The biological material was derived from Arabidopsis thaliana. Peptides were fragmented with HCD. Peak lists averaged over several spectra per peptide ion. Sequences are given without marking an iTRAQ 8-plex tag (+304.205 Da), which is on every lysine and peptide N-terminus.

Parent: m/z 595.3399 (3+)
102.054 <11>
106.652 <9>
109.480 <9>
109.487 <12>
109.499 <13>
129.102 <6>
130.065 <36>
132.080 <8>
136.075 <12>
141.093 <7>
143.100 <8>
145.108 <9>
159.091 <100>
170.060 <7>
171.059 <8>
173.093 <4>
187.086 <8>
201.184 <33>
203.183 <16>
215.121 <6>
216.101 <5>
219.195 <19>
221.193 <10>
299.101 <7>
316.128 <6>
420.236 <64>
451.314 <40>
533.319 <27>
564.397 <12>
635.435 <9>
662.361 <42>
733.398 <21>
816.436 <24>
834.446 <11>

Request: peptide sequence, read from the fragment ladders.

The precursor sits at m/z 595.3399 with charge 3+, so the neutral mass is 1782.998 Da.

From a start of water plus a proton (19.018), the y ions read from the C-terminal end:
y1 451.314: +432.296 = K(+304.21)
y2 564.397: +113.083 = L/I
y3 635.435: +71.038 = A
The gap from the last y ion to the whole peptide (MH+) is 1148.57, which corresponds to a gap, left open

Start at 1.007 (a proton) and follow the b series from the N-terminus:
b1 420.236: +419.229 = D with the terminal +304.21
b2 533.319: +113.083 = L/I
b3 662.361: +129.042 = E
b4 733.398: +71.037 = A
b5 834.446: +101.048 = T

Joining the ladders at b 834.446 and y 635.435: 315.13 = a gap that fits E + W (order open)

Putting the steps together: DLEAT[315.13]ALK. This is not a full sequence. Read L as L or I.

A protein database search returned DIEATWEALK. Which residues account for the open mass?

315.13 Da is WE, whose residues add up to 315.122.
Its calculated mass is 1782.998 Da, and the precursor gives 1782.998.

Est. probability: 0.99
Peak identities: y1 451.31, y2 564.40, y3 635.44, b1 420.24, b2 533.32, b3 662.36, b4 733.40, b5 834.45, b5-H2O 816.44, int(AT) 173.09, int(WE) 316.13, imm E 102.05, imm W 159.09